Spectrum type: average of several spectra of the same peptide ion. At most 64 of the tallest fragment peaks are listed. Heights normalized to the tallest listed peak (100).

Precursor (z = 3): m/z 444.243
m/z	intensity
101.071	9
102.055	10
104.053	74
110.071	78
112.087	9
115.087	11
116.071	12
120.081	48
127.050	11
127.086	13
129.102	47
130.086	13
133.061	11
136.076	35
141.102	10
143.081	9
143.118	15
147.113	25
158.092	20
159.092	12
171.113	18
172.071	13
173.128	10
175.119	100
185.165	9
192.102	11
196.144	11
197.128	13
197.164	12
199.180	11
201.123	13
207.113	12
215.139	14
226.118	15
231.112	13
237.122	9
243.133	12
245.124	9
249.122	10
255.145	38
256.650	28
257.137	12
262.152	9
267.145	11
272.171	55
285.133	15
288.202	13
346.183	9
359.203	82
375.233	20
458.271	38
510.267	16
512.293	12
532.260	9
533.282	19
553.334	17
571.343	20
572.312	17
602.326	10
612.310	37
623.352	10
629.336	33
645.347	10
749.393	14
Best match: KLLESMGNVSPR [very high]
Modifications: none
Molecular formula: C56H99N17O18S
Monoisotopic mass: 1329.7075 Da
Bonds covered: 7 of 11
Order not shown by the fragments: K1-S5
Marked peaks: 102.055 [E immonium] | 104.053 [M immonium] | 112.087 [R-NH3 immonium] | 158.092 [y1-NH3] | 175.119 [y1] | 255.145 [y2-NH3] | 272.171 [y2] | 359.203 [y3] | 458.271 [y4] | 553.334 [b5-H2O] | 571.343 [b5] | 572.312 [y5] | 612.310 [y6-NH3] | 629.336 [y6]

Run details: The sample material stems from Escherichia coli. Fragmentation method: HCD.